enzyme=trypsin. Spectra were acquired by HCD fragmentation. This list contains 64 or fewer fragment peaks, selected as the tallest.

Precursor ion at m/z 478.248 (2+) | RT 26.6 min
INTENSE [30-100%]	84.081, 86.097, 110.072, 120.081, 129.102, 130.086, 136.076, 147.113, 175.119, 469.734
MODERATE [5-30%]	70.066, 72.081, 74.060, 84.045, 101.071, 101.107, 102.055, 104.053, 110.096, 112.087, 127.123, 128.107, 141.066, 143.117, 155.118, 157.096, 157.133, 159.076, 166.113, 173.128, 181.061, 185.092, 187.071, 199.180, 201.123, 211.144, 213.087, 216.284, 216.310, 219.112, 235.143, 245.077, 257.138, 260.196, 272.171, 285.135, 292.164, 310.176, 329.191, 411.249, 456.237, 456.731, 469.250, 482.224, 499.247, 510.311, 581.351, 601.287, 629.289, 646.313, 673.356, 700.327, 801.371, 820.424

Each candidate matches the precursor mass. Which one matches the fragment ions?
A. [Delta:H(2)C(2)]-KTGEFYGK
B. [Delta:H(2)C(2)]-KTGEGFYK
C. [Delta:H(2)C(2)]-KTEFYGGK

Option B. Matches among the b and y ions: 4 for A, 7 for B and 4 for C.

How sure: probable, 90%
Fragment matches: 147.11 (y1), 310.18 (y2), 700.33 (y6), 801.37 (y7), 155.12 (b1), 499.25 (b5), 646.31 (b6), 129.10 (y1-H2O), 130.09 (y1-NH3), 292.16 (y2-H2O), 482.22 (b5-NH3), 629.29 (b6-NH3), 127.12 (a1), 469.25 (precursor-H2O^2), 469.73 (precursor-NH3^2), 74.06 (immonium T), 84.05 (immonium E-H2O), 84.08 (immonium K-NH3), 101.11 (immonium K), 102.06 (immonium E), 120.08 (immonium F), 136.08 (immonium Y)